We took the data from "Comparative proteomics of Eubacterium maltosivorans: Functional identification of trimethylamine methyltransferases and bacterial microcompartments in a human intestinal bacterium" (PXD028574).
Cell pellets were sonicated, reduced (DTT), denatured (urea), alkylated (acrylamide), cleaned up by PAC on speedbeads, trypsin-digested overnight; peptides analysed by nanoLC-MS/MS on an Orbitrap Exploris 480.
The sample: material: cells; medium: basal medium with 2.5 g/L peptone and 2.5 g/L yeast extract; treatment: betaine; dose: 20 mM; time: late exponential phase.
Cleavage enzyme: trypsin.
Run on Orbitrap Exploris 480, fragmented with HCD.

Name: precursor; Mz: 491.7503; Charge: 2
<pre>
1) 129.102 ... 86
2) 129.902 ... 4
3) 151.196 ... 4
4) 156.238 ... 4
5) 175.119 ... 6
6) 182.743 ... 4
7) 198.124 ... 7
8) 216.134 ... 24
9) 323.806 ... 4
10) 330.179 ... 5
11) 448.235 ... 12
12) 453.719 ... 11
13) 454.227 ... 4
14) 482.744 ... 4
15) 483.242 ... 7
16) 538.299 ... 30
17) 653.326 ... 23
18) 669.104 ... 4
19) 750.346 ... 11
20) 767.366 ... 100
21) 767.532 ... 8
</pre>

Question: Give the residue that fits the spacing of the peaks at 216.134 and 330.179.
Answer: Between the peaks lies a gap of 114.045, matching asparagine (N), for which the residue mass is 114.043.

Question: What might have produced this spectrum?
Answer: SKNDSLYR, probability 99%

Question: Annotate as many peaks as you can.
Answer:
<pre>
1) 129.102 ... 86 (unknown)
2) 129.902 ... 4 (unknown)
3) 151.196 ... 4 (unknown)
4) 156.238 ... 4 (unknown)
5) 175.119 ... 6 (y1)
6) 182.743 ... 4 (unknown)
7) 198.124 ... 7 (b2-H2O)
8) 216.134 ... 24 (b2)
9) 323.806 ... 4 (unknown)
10) 330.179 ... 5 (b3)
11) 448.235 ... 12 (y7^2)
12) 453.719 ... 11 (unknown)
13) 454.227 ... 4 (unknown)
14) 482.744 ... 4 (p-H2O^2)
15) 483.242 ... 7 (p-NH3^2)
16) 538.299 ... 30 (y4)
17) 653.326 ... 23 (y5)
18) 669.104 ... 4 (unknown)
19) 750.346 ... 11 (y6-NH3)
20) 767.366 ... 100 (y6)
21) 767.532 ... 8 (unknown)
</pre>

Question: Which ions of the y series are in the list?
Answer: y1, y4, y5, y6 and y7.

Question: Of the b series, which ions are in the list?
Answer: b2 and b3.